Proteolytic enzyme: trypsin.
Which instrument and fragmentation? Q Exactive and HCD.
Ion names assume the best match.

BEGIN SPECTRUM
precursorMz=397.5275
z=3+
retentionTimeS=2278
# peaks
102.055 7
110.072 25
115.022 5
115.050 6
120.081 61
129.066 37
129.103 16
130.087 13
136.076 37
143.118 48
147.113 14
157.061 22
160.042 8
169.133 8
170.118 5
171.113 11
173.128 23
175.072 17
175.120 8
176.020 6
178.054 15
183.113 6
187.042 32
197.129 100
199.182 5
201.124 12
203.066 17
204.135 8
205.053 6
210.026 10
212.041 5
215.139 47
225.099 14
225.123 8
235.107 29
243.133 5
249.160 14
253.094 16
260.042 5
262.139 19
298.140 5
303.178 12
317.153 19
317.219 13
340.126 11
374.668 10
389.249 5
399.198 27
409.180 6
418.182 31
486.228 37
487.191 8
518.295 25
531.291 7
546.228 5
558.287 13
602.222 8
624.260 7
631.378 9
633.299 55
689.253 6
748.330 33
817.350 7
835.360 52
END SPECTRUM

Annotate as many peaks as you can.
| m/z | ion |
|---|---|
| 102.055 | a(1) |
| 110.072 | H immonium |
| 120.081 | F immonium |
| 129.103 | y(1)-H2O |
| 130.087 | y(1)-NH3 |
| 147.113 | y(1) |
| 173.128 | int LS-CO |
| 175.072 | int SD-CO |
| 183.113 | int LS-H2O |
| 201.124 | int LS |
| 203.066 | int SD |
| 215.139 | a(2) |
| 225.099 | int SH |
| 225.123 | b(2)-H2O |
| 235.107 | y(4)-NH3^2 |
| 243.133 | b(2) |
| 253.094 | int HD |
| 262.139 | y(2) |
| 317.153 | y(5)^2 |
| 340.126 | int SHD |
| 374.668 | y(6)^2 |
| 399.198 | y(3) |
| 409.180 | y(7)-H2O^2 |
| 418.182 | y(7)^2 |
| 486.228 | y(4) |
| 487.191 | int DFSH |
| 558.287 | b(5) |
| 633.299 | y(5) |
| 748.330 | y(6) |
| 817.350 | y(7)-H2O |
| 835.360 | y(7) |

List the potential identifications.
EILSDFSHDK, 99%

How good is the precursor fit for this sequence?
Calculation gives m/z 397.5278, hence an error of -0.7 ppm.

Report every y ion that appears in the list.
y1, y2, y3, y4, y5, y6 and y7.

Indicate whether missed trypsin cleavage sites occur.
Missed cleavages: none.